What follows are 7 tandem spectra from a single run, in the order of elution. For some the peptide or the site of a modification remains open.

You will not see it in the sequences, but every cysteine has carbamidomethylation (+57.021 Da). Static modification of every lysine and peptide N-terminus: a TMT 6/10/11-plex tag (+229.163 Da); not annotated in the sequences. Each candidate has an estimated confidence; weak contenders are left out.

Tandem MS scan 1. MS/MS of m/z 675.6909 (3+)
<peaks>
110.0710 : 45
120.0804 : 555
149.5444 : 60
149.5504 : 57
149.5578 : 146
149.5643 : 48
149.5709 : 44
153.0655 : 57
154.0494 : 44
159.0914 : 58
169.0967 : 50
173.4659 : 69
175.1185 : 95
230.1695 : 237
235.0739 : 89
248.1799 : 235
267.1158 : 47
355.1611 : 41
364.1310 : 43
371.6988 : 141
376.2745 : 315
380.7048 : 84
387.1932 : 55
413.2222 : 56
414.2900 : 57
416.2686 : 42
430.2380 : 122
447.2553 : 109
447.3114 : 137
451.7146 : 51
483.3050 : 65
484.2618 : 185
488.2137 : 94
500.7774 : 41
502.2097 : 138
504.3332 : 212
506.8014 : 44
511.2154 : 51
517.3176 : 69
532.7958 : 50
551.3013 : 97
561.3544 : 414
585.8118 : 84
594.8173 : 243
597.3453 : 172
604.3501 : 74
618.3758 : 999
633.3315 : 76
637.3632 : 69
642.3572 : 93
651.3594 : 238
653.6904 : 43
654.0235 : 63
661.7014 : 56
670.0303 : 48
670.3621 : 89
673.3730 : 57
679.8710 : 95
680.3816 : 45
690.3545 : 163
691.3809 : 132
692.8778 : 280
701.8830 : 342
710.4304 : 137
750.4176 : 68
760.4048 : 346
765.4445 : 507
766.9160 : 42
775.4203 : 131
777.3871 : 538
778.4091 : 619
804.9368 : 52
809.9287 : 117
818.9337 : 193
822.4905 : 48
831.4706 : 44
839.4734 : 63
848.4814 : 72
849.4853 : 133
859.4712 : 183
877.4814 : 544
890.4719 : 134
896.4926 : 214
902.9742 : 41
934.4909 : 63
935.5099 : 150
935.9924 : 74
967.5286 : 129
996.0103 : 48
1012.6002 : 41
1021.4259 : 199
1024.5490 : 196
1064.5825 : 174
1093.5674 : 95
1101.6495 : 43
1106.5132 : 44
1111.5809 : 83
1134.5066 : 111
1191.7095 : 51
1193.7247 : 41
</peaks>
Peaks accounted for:
  376.2745 y1 +K
  447.3114 y2 +A
  504.3332 y3 +G
  561.3544 y4 +G
  618.3758 y5 +G
  765.4445 y6 +F
  416.2686 b2 +SV
  517.3176 b3 +T
  604.3501 b4 +S
  691.3809 b5 +S
  778.4091 b6 +S
  877.4814 b7 +V
  1024.5490 b8 +F
  1111.5809 b9 +S
  848.4814 y7-64
  935.5099 y8-64
  673.3730 b5-18
  760.4048 b6-18
  859.4712 b7-18
  1093.5674 b9-18
  750.4176 a6
  849.4853 a7
  653.6904 precursor-64^3
  235.0739 internal SM(+15.99)
  120.0804 imm F
  230.1695 whole tag
  654.0235 precursor-64^3+i
Proposed peptide: SVTSSSVFSM(+15.99)FGGGAK via the M+2 peak - secure

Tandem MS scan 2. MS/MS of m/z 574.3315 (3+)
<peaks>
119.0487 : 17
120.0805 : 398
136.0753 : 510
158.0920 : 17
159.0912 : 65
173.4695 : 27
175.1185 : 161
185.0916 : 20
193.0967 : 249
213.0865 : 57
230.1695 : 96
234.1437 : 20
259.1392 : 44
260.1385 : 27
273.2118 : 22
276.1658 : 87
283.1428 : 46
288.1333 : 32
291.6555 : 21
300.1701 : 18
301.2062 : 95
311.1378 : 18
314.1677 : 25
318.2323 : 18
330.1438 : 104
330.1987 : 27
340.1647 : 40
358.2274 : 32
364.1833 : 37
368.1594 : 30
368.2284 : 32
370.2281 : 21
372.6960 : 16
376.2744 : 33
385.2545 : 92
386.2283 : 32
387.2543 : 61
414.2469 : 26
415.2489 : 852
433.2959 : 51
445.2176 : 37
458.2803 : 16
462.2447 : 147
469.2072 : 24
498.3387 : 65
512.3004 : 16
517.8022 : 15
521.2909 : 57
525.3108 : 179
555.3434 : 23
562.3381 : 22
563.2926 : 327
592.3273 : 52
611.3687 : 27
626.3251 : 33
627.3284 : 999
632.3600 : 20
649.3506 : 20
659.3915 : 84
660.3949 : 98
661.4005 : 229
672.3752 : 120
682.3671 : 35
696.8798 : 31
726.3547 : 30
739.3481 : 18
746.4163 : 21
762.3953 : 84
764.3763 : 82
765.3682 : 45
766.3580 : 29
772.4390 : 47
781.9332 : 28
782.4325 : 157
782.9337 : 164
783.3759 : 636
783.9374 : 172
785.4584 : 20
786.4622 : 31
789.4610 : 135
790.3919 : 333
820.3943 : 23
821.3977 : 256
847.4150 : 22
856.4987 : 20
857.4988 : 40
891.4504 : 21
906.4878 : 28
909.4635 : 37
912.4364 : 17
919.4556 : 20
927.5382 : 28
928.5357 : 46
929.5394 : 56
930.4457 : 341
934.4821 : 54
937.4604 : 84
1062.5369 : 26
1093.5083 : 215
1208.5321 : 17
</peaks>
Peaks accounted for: none
Proposed peptide: unknown

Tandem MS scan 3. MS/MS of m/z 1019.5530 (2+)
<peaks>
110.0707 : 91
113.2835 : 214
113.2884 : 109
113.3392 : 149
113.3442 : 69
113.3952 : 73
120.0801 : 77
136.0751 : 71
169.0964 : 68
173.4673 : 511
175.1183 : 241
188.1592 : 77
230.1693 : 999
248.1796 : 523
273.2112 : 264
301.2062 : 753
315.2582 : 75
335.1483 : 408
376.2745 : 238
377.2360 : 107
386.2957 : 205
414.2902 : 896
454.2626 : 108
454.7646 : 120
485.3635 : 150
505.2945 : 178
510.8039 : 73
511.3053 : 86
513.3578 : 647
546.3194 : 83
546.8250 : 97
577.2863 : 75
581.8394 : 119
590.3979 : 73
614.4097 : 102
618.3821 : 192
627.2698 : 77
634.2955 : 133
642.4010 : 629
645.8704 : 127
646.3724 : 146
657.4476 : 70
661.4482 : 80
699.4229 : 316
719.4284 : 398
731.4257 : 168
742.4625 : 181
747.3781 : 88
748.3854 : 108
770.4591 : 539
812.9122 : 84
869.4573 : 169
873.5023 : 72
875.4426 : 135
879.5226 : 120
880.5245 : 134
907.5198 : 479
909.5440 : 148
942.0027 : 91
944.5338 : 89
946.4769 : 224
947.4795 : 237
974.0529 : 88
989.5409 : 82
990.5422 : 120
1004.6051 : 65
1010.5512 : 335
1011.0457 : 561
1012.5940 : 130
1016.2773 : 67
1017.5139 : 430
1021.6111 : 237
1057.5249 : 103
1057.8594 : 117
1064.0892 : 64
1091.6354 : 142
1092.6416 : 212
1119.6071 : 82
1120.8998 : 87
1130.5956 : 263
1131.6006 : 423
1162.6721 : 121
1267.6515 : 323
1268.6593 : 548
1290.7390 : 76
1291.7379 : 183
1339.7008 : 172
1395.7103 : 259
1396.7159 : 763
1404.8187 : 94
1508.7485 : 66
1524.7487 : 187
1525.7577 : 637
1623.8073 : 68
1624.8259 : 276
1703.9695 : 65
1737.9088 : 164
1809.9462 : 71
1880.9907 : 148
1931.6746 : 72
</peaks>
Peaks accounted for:
  175.1183 y1 +R
  335.1483 y2 +C
  634.2955 y5 +GLE
  747.3781 y6 +L
  875.4426 y7 +Q
  946.4769 y8 +A
  1017.5139 y9 +A
  1130.5956 y10 +L
  1267.6515 y11 +H
  1395.7103 y13 +GA
  1524.7487 y14 +E
  1623.8073 y15 +V
  301.2062 b1 +A
  414.2902 b2 +L
  513.3578 b3 +V
  642.4010 b4 +E
  699.4229 b5 +G
  770.4591 b6 +A
  907.5198 b7 +H
  510.8039 b8^2 +L
  1091.6354 b9 +A
  546.3194 b9^2
  1162.6721 b10 +A
  581.8394 b10^2
  1290.7390 b11 +Q
  645.8704 b11^2
  273.2112 a1
  386.2957 a2
  485.3635 a3
  614.4097 a4
  742.4625 a6
  879.5226 a7
  1010.5512 precursor-17^2
  110.0707 imm H
  230.1693 whole tag
  511.3053 b8^2+i
  546.8250 b9^2+i
  646.3724 b11^2+i
  748.3854 y6+i
  880.5245 a7+i
  947.4795 y8+i
  1011.0457 precursor-17^2+i
  1092.6416 b9+i
  1131.6006 y10+i
  1268.6593 y11+i
  1291.7379 b11+i
  1396.7159 y13+i
  1525.7577 y14+i
Proposed peptide: ALVEGAHLAAQLGLECR via the M+1 peak - probable

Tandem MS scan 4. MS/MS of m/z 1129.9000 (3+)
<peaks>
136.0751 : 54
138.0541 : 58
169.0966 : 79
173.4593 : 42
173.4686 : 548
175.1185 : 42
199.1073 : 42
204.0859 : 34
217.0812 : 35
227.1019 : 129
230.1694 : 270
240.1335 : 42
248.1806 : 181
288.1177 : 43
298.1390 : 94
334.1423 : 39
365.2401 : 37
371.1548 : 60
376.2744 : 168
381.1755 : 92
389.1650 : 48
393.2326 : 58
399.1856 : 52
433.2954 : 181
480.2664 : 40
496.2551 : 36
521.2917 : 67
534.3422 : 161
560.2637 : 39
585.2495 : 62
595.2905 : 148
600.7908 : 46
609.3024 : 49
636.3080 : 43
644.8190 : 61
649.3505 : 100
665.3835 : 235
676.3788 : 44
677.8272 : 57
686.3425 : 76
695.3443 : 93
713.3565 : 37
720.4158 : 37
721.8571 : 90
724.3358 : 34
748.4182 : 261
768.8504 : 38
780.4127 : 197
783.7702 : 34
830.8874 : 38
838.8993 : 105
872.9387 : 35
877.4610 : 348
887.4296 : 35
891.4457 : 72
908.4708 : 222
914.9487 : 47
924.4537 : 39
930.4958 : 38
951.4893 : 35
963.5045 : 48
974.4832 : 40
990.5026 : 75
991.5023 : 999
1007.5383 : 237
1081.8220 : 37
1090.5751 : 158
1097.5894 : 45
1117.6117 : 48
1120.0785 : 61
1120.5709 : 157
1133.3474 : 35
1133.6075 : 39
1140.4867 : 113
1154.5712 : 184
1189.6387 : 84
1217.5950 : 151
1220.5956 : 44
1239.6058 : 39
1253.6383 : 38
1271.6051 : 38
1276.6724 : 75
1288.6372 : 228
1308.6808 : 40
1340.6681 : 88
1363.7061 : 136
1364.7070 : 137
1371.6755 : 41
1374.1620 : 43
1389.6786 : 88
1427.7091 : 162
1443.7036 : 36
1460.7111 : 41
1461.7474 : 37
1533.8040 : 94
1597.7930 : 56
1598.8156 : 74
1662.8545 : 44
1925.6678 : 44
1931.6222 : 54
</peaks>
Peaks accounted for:
  376.2744 y1 +K
  433.2954 y2 +G
  534.3422 y3 +T
  665.3835 y4 +M
  780.4127 y5 +D
  908.4708 y6 +Q
  1007.5383 y7 +V
  1154.5712 y8 +M(+15.99)
  1253.6383 y9 +V
  1340.6681 y10 +S
  1427.7091 y11 +S
  1597.7930 y13 +GI
  393.2326 b1 +Y
  521.2917 b2 +Q
  649.3505 b3 +Q
  748.4182 b4 +V
  877.4610 b5 +E
  991.5023 b6 +N
  1217.5950 b8 +PE
  1288.6372 b9 +A
  1389.6786 b10 +T
  1460.7111 b11 +A
  891.4457 y6-17
  990.5026 y7-17
  1090.5751 y8-64
  1189.6387 y9-64
  1276.6724 y10-64
  1363.7061 y11-64
  1533.8040 y13-64
  974.4832 b6-17
  1271.6051 b9-17
  1371.6755 b10-18
  1443.7036 b11-17
  365.2401 a1
  963.5045 a6
  199.1073 internal PE-28
  217.0812 internal DT
  227.1019 internal PE
  288.1177 internal TAD
  298.1390 internal PEA
  334.1423 internal SVM(+15.99)
  389.1650 internal TADT
  399.1856 internal PEAT
  585.2495 internal PEATAD
  136.0751 imm Y
  230.1694 whole tag
  1364.7070 y11-64+i
Proposed peptide: YQQVENPEATADTLGISSVM(+15.99)VQDMTGK via the M+1 peak - secure

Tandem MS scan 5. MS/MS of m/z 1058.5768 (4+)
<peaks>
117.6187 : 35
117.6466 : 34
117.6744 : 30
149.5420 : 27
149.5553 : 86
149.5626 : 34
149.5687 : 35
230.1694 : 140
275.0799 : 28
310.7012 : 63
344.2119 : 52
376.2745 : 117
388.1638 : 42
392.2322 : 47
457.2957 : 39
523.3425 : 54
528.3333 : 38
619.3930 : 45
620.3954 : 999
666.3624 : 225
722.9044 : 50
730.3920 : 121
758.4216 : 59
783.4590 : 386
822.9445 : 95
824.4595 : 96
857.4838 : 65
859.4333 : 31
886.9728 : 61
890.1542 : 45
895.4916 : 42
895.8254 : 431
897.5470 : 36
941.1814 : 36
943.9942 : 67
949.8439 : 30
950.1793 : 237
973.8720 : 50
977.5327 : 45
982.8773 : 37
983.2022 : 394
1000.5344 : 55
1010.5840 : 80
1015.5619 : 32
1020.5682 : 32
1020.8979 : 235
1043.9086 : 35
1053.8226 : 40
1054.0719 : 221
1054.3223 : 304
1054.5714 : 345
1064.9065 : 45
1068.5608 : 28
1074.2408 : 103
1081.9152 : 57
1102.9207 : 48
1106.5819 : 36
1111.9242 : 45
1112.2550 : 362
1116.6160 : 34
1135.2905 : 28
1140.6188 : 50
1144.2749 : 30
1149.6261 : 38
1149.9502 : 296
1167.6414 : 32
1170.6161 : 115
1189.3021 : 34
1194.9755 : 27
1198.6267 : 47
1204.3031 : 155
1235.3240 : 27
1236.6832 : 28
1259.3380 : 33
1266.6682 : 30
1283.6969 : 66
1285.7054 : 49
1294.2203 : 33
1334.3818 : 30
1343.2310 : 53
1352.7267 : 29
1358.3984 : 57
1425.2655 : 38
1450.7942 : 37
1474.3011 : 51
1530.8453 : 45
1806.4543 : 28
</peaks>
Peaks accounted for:
  376.2745 y1 +K
  523.3425 y2 +F
  620.3954 y3 +P
  310.7012 y3^2
  783.4590 y4 +Y
  392.2322 y4^2
  1010.5840 y6 +NL
  1170.6161 y7 +C
  1283.6969 y8 +I
  1167.6414 y23^3
  344.2119 b1 +N
  457.2957 b2 +L
  528.3333 b3 +A
  730.3920 b5 +SD
  859.4333 b6 +E
  666.3624 b8^2 +KD
  722.9044 b9^2 +L
  758.4216 b10^2 +A
  822.9445 b11^2 +E
  886.9728 b12^2 +Q
  943.9942 b13^2 +N
  1000.5344 b14^2 +I
  824.4595 b16^3 +NK
  857.4838 b17^3 +V
  1343.2310 b18^2 +D
  895.8254 b18^3
  950.1793 b19^3 +Y
  1474.3011 b20^2 +V
  983.2022 b20^3
  1530.8453 b21^2 +I
  1020.8979 b21^3
  1074.2408 b22^3 +C
  1112.2550 b23^3 +N
  1149.9502 b24^3 +L
  1204.3031 b25^3 +Y
  1266.6682 y8-17
  1053.8226 precursor-18^4
  1054.0719 precursor-17^4
  275.0799 internal CN
  388.1638 internal ICN
  230.1694 whole tag
  1054.3223 precursor-17^4+i
  1054.5714 precursor-17^4+2i
Proposed peptide: NLASDEKDLAEQNINKVDYVICNLYPFK via the M+1 peak - secure

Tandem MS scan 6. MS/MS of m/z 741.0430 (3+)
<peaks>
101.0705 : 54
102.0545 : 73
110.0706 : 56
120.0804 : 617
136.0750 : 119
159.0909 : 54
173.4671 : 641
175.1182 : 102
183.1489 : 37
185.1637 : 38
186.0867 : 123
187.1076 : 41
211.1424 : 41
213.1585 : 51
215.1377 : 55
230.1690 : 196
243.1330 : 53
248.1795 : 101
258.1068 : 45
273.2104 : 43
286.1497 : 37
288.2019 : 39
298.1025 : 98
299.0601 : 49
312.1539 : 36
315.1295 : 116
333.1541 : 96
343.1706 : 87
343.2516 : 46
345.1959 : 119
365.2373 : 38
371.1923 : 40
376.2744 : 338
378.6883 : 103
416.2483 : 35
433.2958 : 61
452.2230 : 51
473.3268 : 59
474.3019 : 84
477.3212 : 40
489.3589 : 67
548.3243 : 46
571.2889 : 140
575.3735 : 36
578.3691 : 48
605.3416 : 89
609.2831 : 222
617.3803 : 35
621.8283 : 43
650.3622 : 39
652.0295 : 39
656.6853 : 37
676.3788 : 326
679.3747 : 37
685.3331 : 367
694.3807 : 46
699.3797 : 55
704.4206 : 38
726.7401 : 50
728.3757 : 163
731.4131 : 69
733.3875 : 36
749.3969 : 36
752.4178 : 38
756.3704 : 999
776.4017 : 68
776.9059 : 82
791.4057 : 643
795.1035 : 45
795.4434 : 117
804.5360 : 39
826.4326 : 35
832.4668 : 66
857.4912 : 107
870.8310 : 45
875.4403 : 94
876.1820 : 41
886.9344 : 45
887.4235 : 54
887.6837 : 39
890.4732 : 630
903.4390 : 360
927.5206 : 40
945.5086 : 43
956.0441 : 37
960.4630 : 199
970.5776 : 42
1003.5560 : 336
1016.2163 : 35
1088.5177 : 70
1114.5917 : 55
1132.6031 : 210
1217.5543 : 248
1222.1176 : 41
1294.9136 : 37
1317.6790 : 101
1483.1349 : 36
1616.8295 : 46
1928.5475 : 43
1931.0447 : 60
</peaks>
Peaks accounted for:
  175.1182 y1 +R
  288.2019 y2 +I
  474.3019 y4 +SV
  605.3416 y5 +M
  676.3788 y6 +A
  791.4057 y7 +D
  890.4732 y8 +V
  1003.5560 y9 +I
  1132.6031 y10 +E
  1317.6790 y12 +GQ
  345.1959 b1 +D
  571.2889 b3 +PE
  685.3331 b4 +N
  756.3704 b5 +A
  903.4390 b6 +F
  960.4630 b7 +G
  1088.5177 b8 +Q
  1217.5543 b9 +E
  1114.5917 y10-18
  621.8283 y11-18^2
  728.3757 a5
  875.4403 a6
  185.1637 internal IV-28
  186.0867 internal NA
  187.1076 internal SV
  213.1585 internal IV
  215.1377 internal EI-28
  243.1330 internal EI
  258.1068 internal QE
  315.1295 internal ENA
  333.1541 internal NAF
  371.1923 internal QEI
  101.0705 imm Q
  102.0545 imm E
  120.0804 imm F
  230.1690 whole tag
Proposed peptide: DPENAFGQEIVDAMSVIR via the M+1 peak - secure

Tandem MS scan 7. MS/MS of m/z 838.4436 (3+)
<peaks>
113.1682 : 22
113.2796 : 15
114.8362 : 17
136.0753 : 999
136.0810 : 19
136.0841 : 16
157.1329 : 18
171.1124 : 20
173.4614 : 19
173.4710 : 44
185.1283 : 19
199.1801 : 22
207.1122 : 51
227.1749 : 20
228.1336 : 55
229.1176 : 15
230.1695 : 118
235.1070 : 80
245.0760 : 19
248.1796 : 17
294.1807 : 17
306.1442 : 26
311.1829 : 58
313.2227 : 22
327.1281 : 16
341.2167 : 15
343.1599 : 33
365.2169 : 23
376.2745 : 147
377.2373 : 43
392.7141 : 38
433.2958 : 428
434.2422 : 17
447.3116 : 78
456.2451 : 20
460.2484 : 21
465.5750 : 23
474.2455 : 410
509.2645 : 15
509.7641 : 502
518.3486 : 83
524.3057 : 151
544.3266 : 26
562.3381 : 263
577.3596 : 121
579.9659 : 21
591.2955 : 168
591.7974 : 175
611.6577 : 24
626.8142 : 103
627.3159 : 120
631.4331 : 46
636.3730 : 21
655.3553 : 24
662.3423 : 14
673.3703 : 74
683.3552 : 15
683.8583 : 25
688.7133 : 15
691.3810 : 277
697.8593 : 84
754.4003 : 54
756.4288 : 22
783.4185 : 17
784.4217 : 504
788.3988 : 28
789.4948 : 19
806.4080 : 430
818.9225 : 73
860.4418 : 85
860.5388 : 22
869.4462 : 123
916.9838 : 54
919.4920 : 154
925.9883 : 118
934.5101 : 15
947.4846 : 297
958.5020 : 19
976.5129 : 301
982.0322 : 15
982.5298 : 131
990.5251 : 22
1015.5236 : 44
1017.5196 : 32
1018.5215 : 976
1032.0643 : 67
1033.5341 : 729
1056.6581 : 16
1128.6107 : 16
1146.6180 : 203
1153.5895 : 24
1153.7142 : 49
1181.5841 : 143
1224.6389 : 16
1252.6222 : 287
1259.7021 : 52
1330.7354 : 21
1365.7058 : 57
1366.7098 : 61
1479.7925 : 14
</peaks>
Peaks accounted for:
  376.2745 y1 +K
  433.2958 y2 +G
  562.3381 y3 +E
  691.3810 y4 +E
  806.4080 y5 +D
  919.4920 y6 +L
  460.2484 y6^2
  976.5129 y7 +G
  1033.5341 y8 +G
  1146.6180 y9 +L
  1259.7021 y10 +I
  1330.7354 y11 +A
  377.2373 b1 +F
  524.3057 b2 +F
  784.4217 b4 +PY
  947.4846 b5 +Y
  1018.5215 b6 +A
  1181.5841 b7 +Y
  1252.6222 b8 +A
  1365.7058 b9 +I
  544.3266 y3-18
  673.3703 y4-18
  788.3988 y5-18
  958.5020 y7-18
  1015.5236 y8-18
  1128.6107 y9-18
  756.4288 a4
  990.5251 a6
  1153.5895 a7
  157.1329 internal AI-28
  171.1124 internal LG
  185.1283 internal AI
  199.1801 internal IL-28
  207.1122 internal YA-28
  227.1749 internal IL
  228.1336 internal LGG
  229.1176 internal LD
  235.1070 internal YA
  245.0760 internal DE
  306.1442 internal AYA
  341.2167 internal ILGG
  343.1599 internal GGLD
  136.0753 imm Y
  230.1695 whole tag
  1366.7098 b9+i
Proposed peptide: FFPYYAYAILGGLDEEGK via the M+2 peak - secure

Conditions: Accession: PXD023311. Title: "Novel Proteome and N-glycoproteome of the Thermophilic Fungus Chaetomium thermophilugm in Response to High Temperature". Sample origin: Thermochaetoides thermophila. The sample: strain: CGMCC 3.17990; material: mycelium; medium: CCM medium; time: 3 days growth; temperature: 30, 50 and 55 °C mixed in one TMT set; fraction: 14. The proteins were cleaved with trypsin. How were the spectra acquired? On Q Exactive Plus, using HCD.